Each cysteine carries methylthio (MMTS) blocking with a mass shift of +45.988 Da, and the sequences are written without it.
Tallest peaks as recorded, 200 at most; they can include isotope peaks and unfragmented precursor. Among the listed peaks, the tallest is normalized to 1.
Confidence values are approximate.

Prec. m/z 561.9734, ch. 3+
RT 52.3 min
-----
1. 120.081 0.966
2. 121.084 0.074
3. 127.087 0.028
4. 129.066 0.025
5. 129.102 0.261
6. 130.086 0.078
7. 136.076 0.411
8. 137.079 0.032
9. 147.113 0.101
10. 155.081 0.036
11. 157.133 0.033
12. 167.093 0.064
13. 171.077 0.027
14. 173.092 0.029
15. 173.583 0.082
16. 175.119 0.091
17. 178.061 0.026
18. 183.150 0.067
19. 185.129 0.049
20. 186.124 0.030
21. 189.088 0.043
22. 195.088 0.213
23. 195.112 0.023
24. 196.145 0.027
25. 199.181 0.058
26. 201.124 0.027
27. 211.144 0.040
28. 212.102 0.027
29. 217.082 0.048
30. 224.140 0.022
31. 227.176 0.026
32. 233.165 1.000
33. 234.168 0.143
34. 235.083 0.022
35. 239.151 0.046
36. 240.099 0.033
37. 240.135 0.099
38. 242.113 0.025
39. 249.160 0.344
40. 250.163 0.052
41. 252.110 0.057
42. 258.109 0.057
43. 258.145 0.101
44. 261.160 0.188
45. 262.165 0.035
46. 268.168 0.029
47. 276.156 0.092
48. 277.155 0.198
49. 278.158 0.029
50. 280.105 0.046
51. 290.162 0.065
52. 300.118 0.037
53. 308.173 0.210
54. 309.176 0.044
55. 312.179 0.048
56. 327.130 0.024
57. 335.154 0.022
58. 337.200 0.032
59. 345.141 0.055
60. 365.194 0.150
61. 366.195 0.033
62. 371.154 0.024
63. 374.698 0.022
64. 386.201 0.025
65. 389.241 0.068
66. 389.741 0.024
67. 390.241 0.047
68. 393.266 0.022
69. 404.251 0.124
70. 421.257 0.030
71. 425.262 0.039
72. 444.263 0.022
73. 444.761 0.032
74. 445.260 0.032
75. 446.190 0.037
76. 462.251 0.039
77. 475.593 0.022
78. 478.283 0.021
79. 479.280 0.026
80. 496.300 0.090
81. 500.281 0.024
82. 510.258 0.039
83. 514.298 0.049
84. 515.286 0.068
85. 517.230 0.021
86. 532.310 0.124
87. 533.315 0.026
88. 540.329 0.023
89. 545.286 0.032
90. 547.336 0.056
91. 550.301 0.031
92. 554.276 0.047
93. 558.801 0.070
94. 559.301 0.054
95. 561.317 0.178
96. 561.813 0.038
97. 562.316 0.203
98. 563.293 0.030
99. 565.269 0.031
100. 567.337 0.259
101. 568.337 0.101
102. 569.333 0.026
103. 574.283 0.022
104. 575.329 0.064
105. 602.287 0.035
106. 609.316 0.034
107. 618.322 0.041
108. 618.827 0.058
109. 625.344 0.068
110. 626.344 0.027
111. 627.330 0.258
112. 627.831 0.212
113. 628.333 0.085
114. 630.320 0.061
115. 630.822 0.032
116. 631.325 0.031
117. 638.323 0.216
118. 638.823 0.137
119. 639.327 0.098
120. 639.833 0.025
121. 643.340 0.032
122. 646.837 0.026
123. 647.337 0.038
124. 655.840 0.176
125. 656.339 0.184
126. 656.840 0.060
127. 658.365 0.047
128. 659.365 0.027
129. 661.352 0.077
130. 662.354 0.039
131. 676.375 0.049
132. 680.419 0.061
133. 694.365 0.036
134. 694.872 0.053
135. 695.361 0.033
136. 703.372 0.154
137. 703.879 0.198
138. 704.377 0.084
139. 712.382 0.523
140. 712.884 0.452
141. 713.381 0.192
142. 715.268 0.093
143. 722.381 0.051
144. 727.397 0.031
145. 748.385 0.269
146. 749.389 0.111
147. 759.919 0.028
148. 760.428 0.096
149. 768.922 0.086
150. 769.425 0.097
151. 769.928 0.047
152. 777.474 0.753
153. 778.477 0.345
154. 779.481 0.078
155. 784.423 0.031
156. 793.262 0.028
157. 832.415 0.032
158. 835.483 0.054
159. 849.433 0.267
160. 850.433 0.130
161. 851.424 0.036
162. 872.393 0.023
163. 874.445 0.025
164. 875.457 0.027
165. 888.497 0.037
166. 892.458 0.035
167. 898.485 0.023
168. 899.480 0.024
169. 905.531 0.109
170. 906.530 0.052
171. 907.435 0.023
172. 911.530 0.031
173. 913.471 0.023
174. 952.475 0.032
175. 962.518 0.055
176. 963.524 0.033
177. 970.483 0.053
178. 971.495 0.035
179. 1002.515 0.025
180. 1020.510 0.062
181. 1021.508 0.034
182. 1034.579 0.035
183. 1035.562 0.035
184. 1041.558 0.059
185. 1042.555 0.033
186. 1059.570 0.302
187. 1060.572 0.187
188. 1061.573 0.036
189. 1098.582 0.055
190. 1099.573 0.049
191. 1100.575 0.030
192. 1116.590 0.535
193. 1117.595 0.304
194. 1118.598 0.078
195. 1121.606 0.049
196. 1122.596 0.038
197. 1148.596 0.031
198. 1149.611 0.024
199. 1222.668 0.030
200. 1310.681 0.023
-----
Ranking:
1. FILGHGPLTSEQKEK (confidence 0.99)
Mass error: -0.5 ppm; Share of listed intensity explained: 60%; Protein: Odorant-binding protein 1a (Obp1a, Q9D3H2); Location: 123-137; Protein's organism: Mus musculus; Observed mass: 1682.898 Da; Termini: one end was not made by the enzyme; Residues whose order the peaks leave open: none
Explained peaks: [(120.081, "imm(F)"), (121.084, "imm(F) M+1"), (127.087, "int(GP-CO)"), (129.102, "y1-H2O"), (130.086, "y1-NH3"), (147.113, "y1"), (155.081, "int(GP)"), (167.093, "int(GH-CO)"), (171.077, "int(TS-H2O)"), (183.150, "int(PL-CO)"), (189.088, "int(TS)"), (195.088, "int(GH)"), (199.181, "int(IL-CO)"), (211.144, "int(PL)"), (217.082, "int(SE)"), (227.176, "int(IL)"), (233.165, "a2"), (234.168, "a2 M+1"), (240.099, "int(EQ-H2O)"), (252.110, "int(GHG)"), (258.109, "int(EQ)"), (258.145, "y2-H2O"), (261.160, "b2"), (262.165, "b2 M+1"), (268.168, "int(GPL)"), (276.156, "y2"), (308.173, "int(LGH)"), (309.176, "int(LGH) M+1"), (327.130, "int(SEQ-H2O)"), (345.141, "int(SEQ)"), (365.194, "int(LGHG)"), (366.195, "int(LGHG) M+1"), (374.698, "y6(2+)"), (386.201, "int(EQK)"), (404.251, "y3"), (421.257, "int(ILGH)"), (446.190, "int(TSEQ)"), (514.298, "y4-H2O"), (515.286, "y4-NH3"), (532.310, "y4"), (533.315, "y4 M+1"), (558.801, "y10(2+)"), (559.301, "y10(2+) M+1"), (618.322, "y11-H2O(2+)"), (618.827, "y11-H2O(2+) M+1"), (625.344, "b6"), (626.344, "b6 M+1"), (627.330, "y11(2+)"), (627.831, "y11(2+) M+1"), (628.333, "y11(2+) M+2"), (643.340, "y5-H2O"), (646.837, "y12-H2O(2+)"), (647.337, "y12-H2O(2+) M+1"), (655.840, "y12(2+)"), (656.339, "y12(2+) M+1"), (656.840, "y12(2+) M+2"), (661.352, "y5"), (662.354, "y5 M+1"), (703.372, "y13-H2O(2+)"), (703.879, "y13-H2O(2+) M+1"), (704.377, "y13-H2O(2+) M+2"), (712.382, "y13(2+)"), (712.884, "y13(2+) M+1"), (713.381, "y13(2+) M+2"), (748.385, "y6"), (749.389, "y6 M+1"), (759.919, "y14-H2O(2+)"), (768.922, "y14(2+)"), (769.425, "y14(2+) M+1"), (769.928, "y14(2+) M+2"), (835.483, "b8"), (849.433, "y7"), (850.433, "y7 M+1"), (962.518, "y8"), (963.524, "y8 M+1"), (1041.558, "y9-H2O"), (1042.555, "y9-H2O M+1"), (1059.570, "y9"), (1060.572, "y9 M+1"), (1061.573, "y9 M+2"), (1098.582, "y10-H2O"), (1116.590, "y10"), (1117.595, "y10 M+1"), (1118.598, "y10 M+2"), (1310.681, "y12")]

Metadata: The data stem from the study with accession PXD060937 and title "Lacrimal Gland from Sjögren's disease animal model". Sample species: Mus musculus. Conditions of this sample: material: lacrimal gland; strain: BALB/c; health: healthy control; time: 38 weeks of age; extract: urea lysate, S-Trap tryptic digest. The protease here was trypsin. Precursors were fragmented using HCD; instrument: Orbitrap Fusion ETD.